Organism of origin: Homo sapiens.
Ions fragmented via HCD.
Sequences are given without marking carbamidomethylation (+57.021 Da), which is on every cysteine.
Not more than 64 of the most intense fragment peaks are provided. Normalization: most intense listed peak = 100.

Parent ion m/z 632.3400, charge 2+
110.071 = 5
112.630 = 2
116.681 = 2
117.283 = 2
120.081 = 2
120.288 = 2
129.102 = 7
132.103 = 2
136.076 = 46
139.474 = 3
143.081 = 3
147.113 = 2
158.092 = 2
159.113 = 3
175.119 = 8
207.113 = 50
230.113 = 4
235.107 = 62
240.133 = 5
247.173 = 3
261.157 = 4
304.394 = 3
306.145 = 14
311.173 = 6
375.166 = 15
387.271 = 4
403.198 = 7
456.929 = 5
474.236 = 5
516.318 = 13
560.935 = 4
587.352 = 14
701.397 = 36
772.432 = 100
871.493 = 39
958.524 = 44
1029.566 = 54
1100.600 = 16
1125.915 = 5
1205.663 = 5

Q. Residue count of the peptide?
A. A total of 12 residues.

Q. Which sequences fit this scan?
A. YAASVANAELVR (confident, 99%)

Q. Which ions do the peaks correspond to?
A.
772.432 → y7
235.107 → b2
1029.566 → y10
207.113 → a2
136.076 → Y immonium
958.524 → y9
871.493 → y8
701.397 → y6
1100.600 → y11
375.166 → b4-18
306.145 → b3
587.352 → y5
516.318 → y4
175.119 → y1
474.236 → b5-18
387.271 → y3
230.113 → internal-AAS
143.081 → internal-AA
158.092 → y1-17